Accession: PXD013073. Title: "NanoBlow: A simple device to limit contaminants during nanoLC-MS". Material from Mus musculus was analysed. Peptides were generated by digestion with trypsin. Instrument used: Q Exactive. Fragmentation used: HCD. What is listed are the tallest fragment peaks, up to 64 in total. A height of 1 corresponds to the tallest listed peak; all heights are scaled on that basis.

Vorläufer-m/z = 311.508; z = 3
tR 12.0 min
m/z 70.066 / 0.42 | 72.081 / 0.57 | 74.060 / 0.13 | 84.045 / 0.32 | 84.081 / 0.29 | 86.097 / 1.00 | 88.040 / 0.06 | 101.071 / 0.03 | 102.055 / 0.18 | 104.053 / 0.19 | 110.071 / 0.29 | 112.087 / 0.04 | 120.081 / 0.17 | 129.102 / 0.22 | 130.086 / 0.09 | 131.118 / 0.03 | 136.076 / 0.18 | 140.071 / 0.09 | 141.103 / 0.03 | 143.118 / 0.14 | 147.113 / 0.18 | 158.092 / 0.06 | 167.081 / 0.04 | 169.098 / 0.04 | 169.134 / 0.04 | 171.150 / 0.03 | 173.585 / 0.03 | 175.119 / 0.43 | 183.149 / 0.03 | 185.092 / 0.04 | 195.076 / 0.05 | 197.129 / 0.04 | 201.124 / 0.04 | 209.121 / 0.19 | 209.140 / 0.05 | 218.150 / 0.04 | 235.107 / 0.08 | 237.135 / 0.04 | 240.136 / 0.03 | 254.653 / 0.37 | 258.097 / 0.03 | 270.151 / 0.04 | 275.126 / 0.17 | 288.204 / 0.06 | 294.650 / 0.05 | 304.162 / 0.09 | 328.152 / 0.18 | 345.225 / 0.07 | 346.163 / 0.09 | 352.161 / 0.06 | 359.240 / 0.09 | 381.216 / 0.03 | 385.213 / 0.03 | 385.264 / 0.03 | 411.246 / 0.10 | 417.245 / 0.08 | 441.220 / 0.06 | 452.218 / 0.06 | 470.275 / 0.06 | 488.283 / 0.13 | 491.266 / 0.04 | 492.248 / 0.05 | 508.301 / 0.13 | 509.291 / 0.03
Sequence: HHAVEALR [0.99]
Modified residues: none; Chemical formula: C40H65N15O11; Matched intensity: 46%; Backbone bonds with an ion: 6 of 7; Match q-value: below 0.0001; Neutral mass: 931.502 Da
Peak identities:
86.10,imm. L/I
72.08,imm. V
175.12,y1
84.05,imm. E-H2O
110.07,imm. H
328.15,b3-H2O
102.06,imm. E
275.13,b2
488.28,y4
359.24,y3
346.16,b3
158.09,y1-NH3
470.28,y4-H2O
288.20,y2
112.09,imm. R-NH3
173.59,b3 2+